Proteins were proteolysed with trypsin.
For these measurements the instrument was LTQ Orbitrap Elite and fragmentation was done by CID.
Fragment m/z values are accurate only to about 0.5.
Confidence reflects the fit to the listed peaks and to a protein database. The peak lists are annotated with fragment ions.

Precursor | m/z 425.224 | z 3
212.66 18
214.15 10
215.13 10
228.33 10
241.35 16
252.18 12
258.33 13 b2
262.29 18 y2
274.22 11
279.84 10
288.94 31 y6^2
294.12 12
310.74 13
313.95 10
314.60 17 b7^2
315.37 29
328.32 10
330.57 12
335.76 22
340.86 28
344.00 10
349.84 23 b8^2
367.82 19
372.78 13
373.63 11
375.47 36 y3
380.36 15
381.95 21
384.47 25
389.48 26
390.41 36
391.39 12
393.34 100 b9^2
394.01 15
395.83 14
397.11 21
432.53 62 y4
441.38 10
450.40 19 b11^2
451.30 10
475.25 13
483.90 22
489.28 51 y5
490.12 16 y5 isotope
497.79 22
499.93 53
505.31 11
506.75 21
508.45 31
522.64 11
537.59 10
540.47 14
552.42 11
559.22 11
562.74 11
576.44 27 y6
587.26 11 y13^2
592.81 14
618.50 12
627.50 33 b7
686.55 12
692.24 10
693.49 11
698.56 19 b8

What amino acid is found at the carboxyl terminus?
R, arginine.

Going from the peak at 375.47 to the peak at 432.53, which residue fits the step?
Gap of 57.06 observed, consistent with residue mass 57.02 for glycine (G).

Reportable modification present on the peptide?
Modifications to report: none.

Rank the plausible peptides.
TRPTGGGASGGISR
Confidence: firm, 99%
Alternative assignments: none found

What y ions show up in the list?
y2, y3, y4, y5, y6 and y13.

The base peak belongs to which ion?
m/z 393.34 is labelled b9^2, which refers to the first 9 residues (TRPTGGGAS), charge 2+.